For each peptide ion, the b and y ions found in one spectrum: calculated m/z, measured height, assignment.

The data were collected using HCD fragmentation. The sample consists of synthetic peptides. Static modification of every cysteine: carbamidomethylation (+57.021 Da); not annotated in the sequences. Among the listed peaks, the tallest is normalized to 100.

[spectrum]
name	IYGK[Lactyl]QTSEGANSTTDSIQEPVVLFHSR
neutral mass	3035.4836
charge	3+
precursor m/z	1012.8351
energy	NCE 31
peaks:
175.119, 49 "y1"; 262.151, 10 "y2"; 277.155, 30 "b2"; 334.176, 7 "b3"; 399.210, 33 "y3"; 477.780, 24 "y8 2+"
534.292, 29 "b4"; 546.278, 26 "y4"; 654.807, 10 "b12 2+"; 659.362, 32 "y5"; 662.351, 20 "b5"; 706.388, 4 "y12 2+"
758.431, 24 "y6"; 763.398, 8 "b6"; 813.368, 1 "b15 2+"; 814.426, 3 "y14 2+"; 850.430, 6 "b7"; 857.499, 6 "y7"
913.426, 16 "b17 2+"; 954.552, 100 "y8"; 965.487, 4 "y17 2+"; 979.473, 17 "b8"; 1029.516, 33 "y19 2+"; 1041.977, 4 "b19 2+"
1083.595, 58 "y9"; 1094.037, 27 "y20 2+"; 1107.532, 4 "b10"; 1137.553, 13 "y21 2+"; 1188.077, 18 "y22 2+"; 1189.572, 12 "b22 2+"
1211.653, 41 "y10"; 1221.575, 19 "b11"; 1252.107, 18 "y23 2+"; 1308.607, 16 "b12"; 1319.648, 4 "b24 2+"; 1324.737, 5 "y11"
1352.165, 5 "y24 2+"; 1380.675, 31 "y25 2+"; 1411.769, 11 "y12"; 1510.702, 3 "b14"; 1526.796, 7 "y13"; 1627.844, 16 "y14"
1712.761, 1 "b16"

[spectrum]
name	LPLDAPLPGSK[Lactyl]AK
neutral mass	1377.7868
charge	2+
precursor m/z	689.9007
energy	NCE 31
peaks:
147.113, 22 "y1"; 211.144, 64 "b2"; 218.150, 7 "y2"; 324.228, 8 "b3"; 330.190, 6 "y6 2+"; 418.266, 6 "y3"
435.258, 4 "y8 2+"; 439.255, 26 "b4"; 470.777, 2 "y9 2+"; 505.298, 6 "y4"; 510.292, 28 "b5"; 528.290, 1 "y10 2+"
562.320, 3 "y5"; 581.329, 3 "b11 2+"; 584.832, 1 "y11 2+"; 607.345, 11 "b6"; 633.359, 40 "y12 2+"; 659.372, 100 "y6"
720.429, 6 "b7"; 772.456, 7 "y7"; 869.509, 95 "y8"; 874.503, 1 "b9"; 940.546, 28 "y9"; 961.535, 1 "b10"
1055.573, 31 "y10"; 1161.651, 1 "b11"; 1168.657, 21 "y11"; 1232.688, 2 "b12"; 1265.710, 4 "y12"

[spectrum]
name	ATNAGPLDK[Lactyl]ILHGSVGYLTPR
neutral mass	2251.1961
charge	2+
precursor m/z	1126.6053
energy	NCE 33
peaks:
175.119, 62 "y1"; 272.172, 55 "y2"; 287.135, 19 "b3"; 415.194, 14 "b5"; 486.303, 15 "y4"; 949.510, 79 "y9"
1086.569, 100 "y10"; 1199.653, 80 "y11"; 1312.737, 30 "y12"; 1512.853, 26 "y13"; 1627.880, 29 "y14"; 1838.017, 21 "y16"